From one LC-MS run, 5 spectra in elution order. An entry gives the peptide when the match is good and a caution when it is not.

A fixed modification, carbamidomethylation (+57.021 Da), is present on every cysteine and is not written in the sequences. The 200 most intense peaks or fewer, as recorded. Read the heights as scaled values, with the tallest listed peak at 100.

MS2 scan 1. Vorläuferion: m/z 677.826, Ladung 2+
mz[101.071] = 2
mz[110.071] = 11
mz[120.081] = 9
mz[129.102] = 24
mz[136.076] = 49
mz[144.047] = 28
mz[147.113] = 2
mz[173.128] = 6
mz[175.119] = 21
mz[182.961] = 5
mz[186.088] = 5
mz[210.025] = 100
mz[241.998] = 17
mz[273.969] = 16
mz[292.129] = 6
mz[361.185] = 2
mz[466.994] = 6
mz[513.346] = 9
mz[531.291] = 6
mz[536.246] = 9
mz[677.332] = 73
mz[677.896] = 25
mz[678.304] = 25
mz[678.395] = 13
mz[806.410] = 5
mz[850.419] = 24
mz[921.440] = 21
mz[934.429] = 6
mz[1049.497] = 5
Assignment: AAYQDQFGLGQ[+0.9840]R
Confidence: highly likely, 95%
Species: Pseudomonas putida
Observed mass: 1353.637 Da
Residues the ladder does not order: A1-Y3, Q6-F7, G8-L9, G10-Q11
Peak annotations:
175.119 y1 +R
361.185 y3 +GQ[+0.9840]
531.291 y5 +GL
806.410 y7 +QF
921.440 y8 +D
1049.497 y9 +Q
101.071 imm(Q)
120.081 imm(F)
136.076 imm(Y)

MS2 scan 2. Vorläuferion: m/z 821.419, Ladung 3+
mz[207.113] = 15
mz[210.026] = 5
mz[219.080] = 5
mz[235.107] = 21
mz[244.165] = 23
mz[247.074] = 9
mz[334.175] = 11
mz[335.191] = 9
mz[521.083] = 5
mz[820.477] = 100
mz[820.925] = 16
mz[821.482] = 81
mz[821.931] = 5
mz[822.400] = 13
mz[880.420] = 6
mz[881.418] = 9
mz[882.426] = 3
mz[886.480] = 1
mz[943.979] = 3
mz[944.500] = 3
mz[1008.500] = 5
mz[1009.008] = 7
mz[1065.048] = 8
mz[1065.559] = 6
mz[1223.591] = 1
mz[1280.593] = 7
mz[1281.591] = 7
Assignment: AYVLEN[+0.9840]GRVVMQGTGEALLTDPK
Confidence: about even, 40%
Other possibilities: AYVLENGRVVMQ[+0.9840]GTGEALLTDPK (less likely, 10%)
The doubt is over which residue is modified.
Observed mass: 2461.235 Da
Peak annotations, taking the likeliest candidate:
244.165 y2 +PK
886.480 y8
943.979 y18++
1008.500 y19++ +E
1065.048 y20++ +L
235.107 b2 +AY
334.175 b3 +V
335.191 y6-NH3++
880.420 b17-NH3++
207.113 a2
1009.008 y19++ iso1
1065.559 y20++ iso1

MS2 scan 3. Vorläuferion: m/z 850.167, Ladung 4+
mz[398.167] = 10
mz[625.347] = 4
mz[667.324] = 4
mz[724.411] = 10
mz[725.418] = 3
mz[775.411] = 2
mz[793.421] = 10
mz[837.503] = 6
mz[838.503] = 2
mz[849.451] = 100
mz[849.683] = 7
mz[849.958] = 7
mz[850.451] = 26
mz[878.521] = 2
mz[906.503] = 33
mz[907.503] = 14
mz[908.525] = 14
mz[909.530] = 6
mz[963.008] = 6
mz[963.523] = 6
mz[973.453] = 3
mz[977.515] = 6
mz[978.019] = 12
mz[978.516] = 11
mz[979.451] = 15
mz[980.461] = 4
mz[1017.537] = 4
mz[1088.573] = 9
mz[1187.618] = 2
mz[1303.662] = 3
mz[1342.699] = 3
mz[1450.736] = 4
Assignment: SRFTLSTLPANDFPTVEEGPGSLTCNLEQSK as its M+2 isotope
Confidence: about even, 60%
Observed mass: 3396.639 Da (M+2 peak)
Peak annotations:
979.451 y8
667.324 y12++
973.453 y18++
793.421 b7
906.503 b8 +L
1303.662 b12
1450.736 b13 +F
775.411 b7-H2O
398.167 int PAND
907.503 b8 iso1
980.461 y8 iso1

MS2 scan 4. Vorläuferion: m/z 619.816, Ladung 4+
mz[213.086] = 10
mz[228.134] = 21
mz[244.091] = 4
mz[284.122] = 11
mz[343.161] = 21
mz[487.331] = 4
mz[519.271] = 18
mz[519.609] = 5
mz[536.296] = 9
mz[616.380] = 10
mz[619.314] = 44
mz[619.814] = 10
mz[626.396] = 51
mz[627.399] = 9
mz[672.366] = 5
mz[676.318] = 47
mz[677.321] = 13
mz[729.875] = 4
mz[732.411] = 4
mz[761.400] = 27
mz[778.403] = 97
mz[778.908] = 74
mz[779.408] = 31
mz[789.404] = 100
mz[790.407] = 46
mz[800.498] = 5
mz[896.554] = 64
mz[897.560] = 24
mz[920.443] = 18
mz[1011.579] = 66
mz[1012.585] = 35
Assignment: RWDFALMPDASQEQALEALRK as its M+1 isotope
Confidence: highly likely, 90%
Species: Pseudomonas putida
Observed mass: 2475.235 Da (M+1 peak)
Residues the ladder does not order: R1-A5, A10-Q14, A15-L16, A18-K21
Peak annotations:
487.331 y4
616.380 y5 +E
800.498 y7 +AL
672.366 y12++
729.875 y13++ +D
778.403 y14++ +P
519.271 y14+++
676.318 b5
789.404 b6 +L
920.443 b7 +M
213.086 int PD
284.122 int PDA
519.609 y14+++ iso1
677.321 b5 iso1
778.908 y14++ iso1
779.408 y14++ iso2
790.407 b6 iso1

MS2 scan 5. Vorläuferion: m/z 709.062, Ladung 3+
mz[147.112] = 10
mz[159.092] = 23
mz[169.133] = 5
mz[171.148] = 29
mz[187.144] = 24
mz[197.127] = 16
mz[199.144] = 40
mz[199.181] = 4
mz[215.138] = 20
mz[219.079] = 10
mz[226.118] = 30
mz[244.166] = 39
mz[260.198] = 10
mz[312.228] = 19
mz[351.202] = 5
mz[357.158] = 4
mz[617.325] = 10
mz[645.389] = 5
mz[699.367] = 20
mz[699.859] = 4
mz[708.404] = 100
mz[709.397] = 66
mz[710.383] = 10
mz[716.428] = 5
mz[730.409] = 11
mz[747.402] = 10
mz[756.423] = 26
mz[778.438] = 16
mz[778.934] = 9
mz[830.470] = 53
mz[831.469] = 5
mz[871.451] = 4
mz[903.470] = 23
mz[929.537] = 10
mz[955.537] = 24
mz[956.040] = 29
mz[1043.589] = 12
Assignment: VVLIEPVEAMNVNASNALLK as its M+1 isotope
Confidence: almost certain, 99%
Species: Pseudomonas putida
Observed mass: 2124.164 Da (M+1 peak)
Residues the ladder does not order: I4-M10, S15-A17
Peak annotations:
147.112 y1 +K
260.198 y2 +L
187.144 y3++ +L
645.389 y6 +SNA
716.428 y7 +A
830.470 y8 +N
929.537 y9 +V
1043.589 y10 +N
199.144 b2 +VV
312.228 b3 +L
171.148 a2
169.133 int PV-CO
197.127 int PV
831.469 y8 iso1

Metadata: Source organism: Pseudomonas putida KT2440. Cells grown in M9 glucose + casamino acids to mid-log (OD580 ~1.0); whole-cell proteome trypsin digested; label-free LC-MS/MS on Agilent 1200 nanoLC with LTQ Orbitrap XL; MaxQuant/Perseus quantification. Sample conditions: strain: PaW85 (KT2440 isogenic); material: whole cells; genotype: truA deletion; medium: M9 glucose + casamino acids; time: mid-log phase. The protease here was trypsin. Instrument for these spectra: LTQ Orbitrap XL.